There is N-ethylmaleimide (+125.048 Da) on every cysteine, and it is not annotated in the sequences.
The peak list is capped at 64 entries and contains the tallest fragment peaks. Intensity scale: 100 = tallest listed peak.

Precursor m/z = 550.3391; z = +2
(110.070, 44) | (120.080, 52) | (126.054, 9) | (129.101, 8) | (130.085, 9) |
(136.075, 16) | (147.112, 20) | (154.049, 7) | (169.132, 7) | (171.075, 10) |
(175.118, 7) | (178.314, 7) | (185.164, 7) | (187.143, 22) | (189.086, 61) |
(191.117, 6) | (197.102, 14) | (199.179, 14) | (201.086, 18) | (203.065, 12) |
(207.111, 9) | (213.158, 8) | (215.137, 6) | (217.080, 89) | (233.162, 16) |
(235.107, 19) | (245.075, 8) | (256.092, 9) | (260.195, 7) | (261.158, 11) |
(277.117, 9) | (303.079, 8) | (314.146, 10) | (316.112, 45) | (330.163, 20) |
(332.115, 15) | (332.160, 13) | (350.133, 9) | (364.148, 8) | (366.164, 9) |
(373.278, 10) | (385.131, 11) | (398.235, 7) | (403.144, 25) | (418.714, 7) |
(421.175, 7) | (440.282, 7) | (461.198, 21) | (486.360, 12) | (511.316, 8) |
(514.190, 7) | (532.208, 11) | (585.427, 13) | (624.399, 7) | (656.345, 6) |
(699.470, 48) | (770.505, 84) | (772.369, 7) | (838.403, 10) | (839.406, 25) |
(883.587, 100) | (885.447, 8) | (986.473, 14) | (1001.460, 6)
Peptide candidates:
- SELANVILIK | confident, 99%
Modifications: none
Error: -1.1 ppm
Matched intensity: 45%
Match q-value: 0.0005
Measured neutral mass: 1098.664 Da
Order taken from the database: S1-E2
Annotation:
y1-H2O	129.101
y1-NH3	130.085
y1	147.112
internal VI-CO	185.164
a2	189.086
internal VI	213.158
b2	217.080
y2	260.195
b3	330.163
y3	373.278
internal LANV	398.235
internal NVIL	440.282
y4	486.360
y5	585.427
y6	699.470
y7	770.505
y8	883.587

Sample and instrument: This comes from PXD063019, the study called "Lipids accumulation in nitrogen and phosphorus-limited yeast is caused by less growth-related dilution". Species in the dataset: Yarrowia lipolytica and Rhodotorula toruloides. Conditions of this sample: strain: IFO0880; material: cells; method: label-free data-dependent acquisition, Orbitrap Fusion Lumos. Enzyme used for proteolysis: trypsin. Fragmentation type: HCD.